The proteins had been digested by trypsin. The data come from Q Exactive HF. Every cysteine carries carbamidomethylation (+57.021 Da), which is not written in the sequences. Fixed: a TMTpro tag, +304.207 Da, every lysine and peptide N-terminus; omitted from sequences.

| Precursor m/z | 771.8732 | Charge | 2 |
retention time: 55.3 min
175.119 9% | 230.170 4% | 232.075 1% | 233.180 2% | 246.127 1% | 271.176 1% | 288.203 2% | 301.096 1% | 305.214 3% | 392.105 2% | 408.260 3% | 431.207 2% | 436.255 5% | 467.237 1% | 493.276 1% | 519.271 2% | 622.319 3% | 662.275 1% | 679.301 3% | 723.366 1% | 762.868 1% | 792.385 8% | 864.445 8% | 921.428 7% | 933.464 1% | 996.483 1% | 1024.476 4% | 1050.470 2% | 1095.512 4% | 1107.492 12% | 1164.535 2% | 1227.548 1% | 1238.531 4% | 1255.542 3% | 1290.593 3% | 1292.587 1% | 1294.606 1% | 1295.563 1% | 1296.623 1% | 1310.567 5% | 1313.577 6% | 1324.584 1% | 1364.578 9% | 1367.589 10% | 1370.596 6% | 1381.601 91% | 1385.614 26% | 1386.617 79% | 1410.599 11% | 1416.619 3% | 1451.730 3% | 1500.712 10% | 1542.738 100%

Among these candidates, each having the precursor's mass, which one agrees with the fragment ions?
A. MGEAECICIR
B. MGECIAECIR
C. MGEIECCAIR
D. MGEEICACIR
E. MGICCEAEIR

Answer: D
Matched b and y fragment ions: 10 for A, 10 for B, 13 for C, 15 for D and 7 for E.

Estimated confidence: near certain, 99%
Assigned peaks:
m/z 175.119: y1
m/z 271.176: y2-NH3
m/z 288.203: y2
m/z 305.214: whole tag
m/z 408.260: a1
m/z 431.207: y3-NH3
m/z 436.255: b1
m/z 493.276: b2
m/z 519.271: y4
m/z 622.319: b3
m/z 662.275: y5-NH3
m/z 679.301: y5
m/z 762.868: prec-H2O++
m/z 792.385: y6
m/z 864.445: b5
m/z 921.428: y7
m/z 996.483: a6
m/z 1024.476: b6
m/z 1050.470: y8
m/z 1095.512: b7
m/z 1107.492: y9
m/z 1227.548: a8
m/z 1255.542: b8
m/z 1542.738: prec